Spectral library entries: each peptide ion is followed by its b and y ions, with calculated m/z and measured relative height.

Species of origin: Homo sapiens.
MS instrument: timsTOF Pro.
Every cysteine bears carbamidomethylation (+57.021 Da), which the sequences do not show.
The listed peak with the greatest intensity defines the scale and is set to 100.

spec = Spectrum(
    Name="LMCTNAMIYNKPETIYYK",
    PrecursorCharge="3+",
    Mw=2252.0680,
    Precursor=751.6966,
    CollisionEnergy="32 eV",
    ions=[(245.132, 50.9, "b2+"), (310.176, 53.3, "y2+"), (405.162, 60.5, "b3+"), (457.237, 36.5, "y7++"), (473.239, 55.1, "y3+"), (506.210, 49.1, "b4+"), (521.284, 47.9, "y8++"), (578.306, 47.9, "y9++"), (620.253, 35.9, "b5+"), (659.838, 92.8, "y10++"), (687.371, 21.6, "y5+"), (691.290, 34.7, "b6+"), (716.380, 94.0, "y11++"), (781.900, 41.9, "y12++"), (817.418, 28.7, "y13++"), (822.331, 26.3, "b7+"), (874.440, 100.0, "y14++"), (913.467, 6.0, "y7+"), (924.964, 86.2, "y15++"), (935.415, 37.7, "b8+"), (1004.979, 82.0, "y16++"), (1041.562, 27.5, "y8+"), (1070.499, 38.9, "y17++"), (1155.604, 23.4, "y9+"), (1318.668, 38.3, "y10+")]
)

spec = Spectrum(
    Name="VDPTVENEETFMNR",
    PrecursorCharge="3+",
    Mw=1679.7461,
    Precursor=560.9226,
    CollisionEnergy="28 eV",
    ions=[(289.162, 85.0, "y2+"), (334.663, 72.0, "y5++"), (420.202, 100.0, "y3+"), (512.271, 49.0, "b5+"), (567.271, 75.0, "y4+"), (641.314, 40.0, "b6+"), (668.318, 65.0, "y5+"), (755.357, 93.0, "b7+"), (797.361, 40.0, "y6+"), (926.404, 60.0, "y7+"), (1040.447, 72.0, "y8+"), (1369.605, 46.0, "y11+")]
)

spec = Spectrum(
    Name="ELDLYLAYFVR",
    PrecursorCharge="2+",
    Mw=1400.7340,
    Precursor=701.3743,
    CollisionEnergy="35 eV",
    ions=[(243.134, 10.0, "b2+"), (274.187, 8.0, "y2+"), (358.161, 12.0, "b3+"), (421.256, 30.2, "y3+"), (471.245, 24.5, "b4+"), (584.319, 35.3, "y4+"), (634.308, 24.5, "b5+"), (655.356, 100.0, "y5+"), (747.392, 8.5, "b6+"), (768.440, 58.1, "y6+"), (931.504, 65.8, "y7+"), (1044.588, 10.7, "y8+"), (1159.615, 6.5, "y9+"), (1272.699, 7.5, "y10+")]
)

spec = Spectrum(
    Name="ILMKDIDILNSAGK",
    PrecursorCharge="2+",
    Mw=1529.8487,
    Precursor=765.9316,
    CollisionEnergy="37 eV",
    ions=[(358.216, 55.5, "b3+"), (362.203, 52.0, "y4+"), (476.246, 100.0, "y5+"), (486.311, 38.2, "b4+"), (589.330, 24.3, "y6+"), (601.338, 41.0, "b5+"), (702.414, 26.0, "y7+"), (817.441, 46.2, "y8+"), (829.449, 19.1, "b7+"), (930.525, 15.6, "y9+"), (942.533, 13.3, "b8+"), (1045.552, 73.4, "y10+"), (1055.617, 13.3, "b9+"), (1173.647, 27.7, "y11+"), (1384.750, 35.3, "b13+")]
)

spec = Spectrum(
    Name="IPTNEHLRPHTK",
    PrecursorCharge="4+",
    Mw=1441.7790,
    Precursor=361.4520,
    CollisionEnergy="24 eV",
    ions=[(482.272, 83.8, "y4+"), (616.828, 100.0, "y10++"), (638.373, 21.6, "y5+"), (751.457, 56.7, "y6+"), (888.516, 77.5, "y7+"), (1058.574, 46.9, "b9+")]
)

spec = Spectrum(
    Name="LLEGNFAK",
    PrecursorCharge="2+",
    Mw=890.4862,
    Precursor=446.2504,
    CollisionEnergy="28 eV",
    ions=[(218.150, 21.4, "y2+"), (356.218, 4.4, "b3+"), (365.218, 26.9, "y3+"), (479.261, 40.8, "y4+"), (536.283, 3.7, "y5+"), (665.325, 100.0, "y6+"), (778.409, 25.9, "y7+")]
)

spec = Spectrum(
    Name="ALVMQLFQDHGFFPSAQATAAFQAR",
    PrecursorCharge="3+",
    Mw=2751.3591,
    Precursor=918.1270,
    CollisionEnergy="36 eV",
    ions=[(284.197, 43.8, "b3+"), (374.215, 82.7, "y3+"), (415.237, 100.0, "b4+"), (482.254, 93.4, "y9++"), (517.773, 73.5, "y10++"), (521.283, 62.8, "y4+"), (543.296, 55.4, "b5+"), (592.320, 85.9, "y5+"), (609.815, 86.8, "y12++"), (656.380, 59.5, "b6+"), (663.357, 47.1, "y6+"), (683.349, 51.2, "y13++"), (694.345, 38.0, "b12++"), (764.405, 82.7, "y7+"), (767.879, 48.8, "b13++"), (803.448, 33.1, "b7+"), (816.406, 88.4, "b14++"), (835.442, 69.4, "y8+"), (853.924, 64.5, "y16++"), (895.440, 43.8, "b16++"), (911.437, 90.1, "y17++"), (963.501, 49.6, "y9+"), (975.466, 71.1, "y18++"), (994.988, 75.2, "b18++"), (1034.538, 44.6, "y10+"), (1046.534, 56.2, "b9+"), (1049.000, 81.0, "y19++"), (1105.542, 69.4, "y20++"), (1169.572, 19.8, "y21++"), (1218.623, 7.4, "y12+"), (1235.092, 65.3, "y22++"), (1240.614, 38.0, "b11+"), (1284.626, 60.4, "y23++"), (1289.631, 51.2, "b24++"), (1569.781, 25.6, "y15+")]
)

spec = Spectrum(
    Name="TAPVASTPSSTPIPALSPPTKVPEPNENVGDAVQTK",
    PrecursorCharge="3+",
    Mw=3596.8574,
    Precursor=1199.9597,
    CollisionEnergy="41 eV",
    ions=[(440.250, 100.0, "b5+"), (628.330, 51.2, "b7+"), (718.373, 61.1, "y7+"), (1051.081, 62.0, "b22++"), (1054.037, 33.9, "y20++"), (1485.775, 40.5, "y29++")]
)

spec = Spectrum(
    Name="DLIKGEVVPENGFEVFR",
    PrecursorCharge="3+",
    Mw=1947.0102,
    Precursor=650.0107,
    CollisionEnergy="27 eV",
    ions=[(342.202, 18.4, "b3+"), (421.256, 37.9, "y3+"), (527.319, 22.4, "b5+"), (547.767, 100.0, "y9++"), (550.298, 37.1, "y4+"), (597.301, 27.6, "y10++"), (656.361, 36.8, "b6+"), (697.367, 11.8, "y5+"), (754.388, 45.9, "y6+"), (755.430, 41.6, "b7+"), (854.498, 15.1, "b8+"), (868.431, 24.6, "y7+"), (997.474, 30.5, "y8+"), (1094.526, 24.3, "y9+")]
)

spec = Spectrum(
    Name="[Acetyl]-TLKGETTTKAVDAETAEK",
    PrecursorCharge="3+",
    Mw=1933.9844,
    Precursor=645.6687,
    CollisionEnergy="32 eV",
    ions=[(276.155, 9.0, "y2+"), (347.193, 14.0, "y3+"), (382.177, 8.5, "y7++"), (385.245, 8.0, "b3+"), (387.206, 6.5, "b7++"), (431.711, 20.1, "y8++"), (448.240, 40.1, "y4+"), (501.777, 26.9, "b9++"), (537.295, 22.7, "b10++"), (577.283, 26.0, "y5+"), (586.830, 9.0, "b11++"), (644.343, 14.2, "b12++"), (648.320, 27.1, "y6+"), (744.383, 7.0, "b14++"), (763.347, 100.0, "y7+"), (830.425, 6.2, "b16++"), (862.415, 48.4, "y8+"), (933.452, 52.0, "y9+"), (1002.547, 12.8, "b9+"), (1073.584, 12.1, "b10+"), (1172.652, 3.0, "b11+"), (1287.679, 5.3, "b12+")]
)

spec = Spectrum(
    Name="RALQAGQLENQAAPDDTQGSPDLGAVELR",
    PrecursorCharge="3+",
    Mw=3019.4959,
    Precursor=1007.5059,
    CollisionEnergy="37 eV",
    ions=[(469.288, 12.0, "b4+"), (640.839, 74.9, "b12++"), (671.852, 41.1, "y13++"), (676.357, 100.0, "b13++"), (725.405, 37.1, "b7+"), (835.405, 57.7, "y16++"), (1027.493, 45.1, "y20++"), (1113.590, 14.9, "y11+"), (1209.633, 21.1, "b11+"), (1302.636, 44.0, "b26++"), (1351.708, 34.3, "b13+")]
)